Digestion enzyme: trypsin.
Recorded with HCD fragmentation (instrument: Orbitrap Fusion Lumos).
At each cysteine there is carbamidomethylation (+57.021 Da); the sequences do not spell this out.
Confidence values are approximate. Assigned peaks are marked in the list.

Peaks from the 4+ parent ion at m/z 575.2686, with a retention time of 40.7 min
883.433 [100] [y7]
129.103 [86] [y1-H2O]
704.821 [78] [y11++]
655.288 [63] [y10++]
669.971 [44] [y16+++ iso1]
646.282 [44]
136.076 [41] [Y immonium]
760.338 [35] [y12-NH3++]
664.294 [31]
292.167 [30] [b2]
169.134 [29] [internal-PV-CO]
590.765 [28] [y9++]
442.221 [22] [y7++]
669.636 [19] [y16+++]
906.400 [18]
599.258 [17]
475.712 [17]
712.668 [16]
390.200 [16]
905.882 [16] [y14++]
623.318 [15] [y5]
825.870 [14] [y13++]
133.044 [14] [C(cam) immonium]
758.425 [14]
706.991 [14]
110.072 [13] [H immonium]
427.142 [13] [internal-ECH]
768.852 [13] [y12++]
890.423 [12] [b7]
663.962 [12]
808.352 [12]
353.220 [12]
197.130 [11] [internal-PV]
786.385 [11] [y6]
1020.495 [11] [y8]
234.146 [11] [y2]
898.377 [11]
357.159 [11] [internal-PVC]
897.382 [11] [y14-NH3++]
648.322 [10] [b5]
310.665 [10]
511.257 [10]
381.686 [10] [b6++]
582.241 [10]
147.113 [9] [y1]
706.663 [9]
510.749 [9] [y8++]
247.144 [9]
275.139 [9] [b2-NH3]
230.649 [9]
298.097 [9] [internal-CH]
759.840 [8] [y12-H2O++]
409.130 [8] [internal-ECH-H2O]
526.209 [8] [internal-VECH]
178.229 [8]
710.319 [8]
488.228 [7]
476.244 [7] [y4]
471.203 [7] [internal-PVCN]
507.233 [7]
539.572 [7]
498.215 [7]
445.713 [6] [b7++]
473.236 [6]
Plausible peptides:
1) YKPVCNQVECHPYFNQSK, probability 99%
Elemental formula: C101H148N28O30S2
Calculated monoisotopic mass: 2297.0358 Da
Precursor mass error: +4.1 ppm
Backbone bonds with an ion: 14 of 17
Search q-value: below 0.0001
Neutral mass: 2297.045 Da
Order not shown by the fragments: Y1-K2, P3-V4, N15-Q16